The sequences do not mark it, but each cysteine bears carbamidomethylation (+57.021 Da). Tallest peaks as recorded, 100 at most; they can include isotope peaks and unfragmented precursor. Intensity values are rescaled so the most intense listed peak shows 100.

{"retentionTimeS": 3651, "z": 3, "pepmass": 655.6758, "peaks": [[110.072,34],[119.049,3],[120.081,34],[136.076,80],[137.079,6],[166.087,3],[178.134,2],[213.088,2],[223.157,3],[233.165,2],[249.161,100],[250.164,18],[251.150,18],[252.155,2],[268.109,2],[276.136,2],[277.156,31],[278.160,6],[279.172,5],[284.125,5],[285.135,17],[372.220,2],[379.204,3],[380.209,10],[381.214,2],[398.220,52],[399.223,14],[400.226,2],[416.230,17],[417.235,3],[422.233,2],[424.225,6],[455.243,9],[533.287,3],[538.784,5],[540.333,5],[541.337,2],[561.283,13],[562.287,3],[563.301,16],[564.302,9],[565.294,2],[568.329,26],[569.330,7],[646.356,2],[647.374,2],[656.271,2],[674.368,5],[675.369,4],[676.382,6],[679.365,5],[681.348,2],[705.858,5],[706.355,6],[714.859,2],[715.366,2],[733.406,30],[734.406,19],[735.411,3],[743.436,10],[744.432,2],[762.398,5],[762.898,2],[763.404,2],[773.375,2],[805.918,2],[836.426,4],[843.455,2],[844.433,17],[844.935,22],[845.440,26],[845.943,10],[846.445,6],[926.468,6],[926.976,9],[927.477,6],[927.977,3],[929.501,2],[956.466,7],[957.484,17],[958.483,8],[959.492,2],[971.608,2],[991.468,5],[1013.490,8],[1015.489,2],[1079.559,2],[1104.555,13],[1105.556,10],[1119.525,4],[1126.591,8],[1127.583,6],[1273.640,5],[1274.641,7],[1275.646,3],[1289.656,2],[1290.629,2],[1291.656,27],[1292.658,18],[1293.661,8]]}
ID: IYFLHPDAFQGLFHLF
Certainty: 99%
Mods: none; Chemical formula: C100H133N21O21; Error: +3.6 ppm; Protein match: Toll-like receptor 5 (TLR5, O60602); Position in protein: 107-122; Measured neutral mass: 1964.006 Da; Order taken from the database: P6-A8
Interpreted peaks:
y1 166.087
y2 279.172
y3 416.230
y4 563.301
y5 676.382
y6 733.406
y11 1291.656
y12(2+) 714.859
y14(2+) 844.935
y15(2+) 926.468
b2 277.156
b3 424.225
b5 674.368
b8 957.484
b9 1104.555
y3-18 398.220
y7-17 844.433
y11-18 1273.640
y12-18(2+) 705.858
y13-18(2+) 762.398
y14-17(2+) 836.426
a2 249.161
internal PD 213.088
internal LH-28 223.157
internal LH 251.150
internal FQ 276.136
internal PDA 284.125
internal FH 285.135
internal GLFH 455.243
internal YFLH 561.283
H immonium 110.072
F immonium 120.081
Y immonium 136.076
Y immonium+i 137.079
a2+i 250.164
internal LH+i 252.155
b2+i 278.160
y3-18+i 399.223
y3-18+2i 400.226
y3+i 417.235
internal YFLH+i 562.287
y4+i 564.302
b5+i 675.369
y12-18(2+)+i 706.355
y12(2+)+i 715.366
y6+i 734.406
y6+2i 735.411
y13-18(2+)+i 762.898
y13-18(2+)+2i 763.404
y14(2+)+i 845.440
y14(2+)+2i 845.943
y14(2+)+3i 846.445
y15(2+)+i 926.976
y15(2+)+2i 927.477
y15(2+)+3i 927.977
b8+i 958.483
b8+2i 959.492
b9+i 1105.556
y11+i 1292.658
y11+2i 1293.661

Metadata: Source species: Homo sapiens. Fragmentation used: HCD.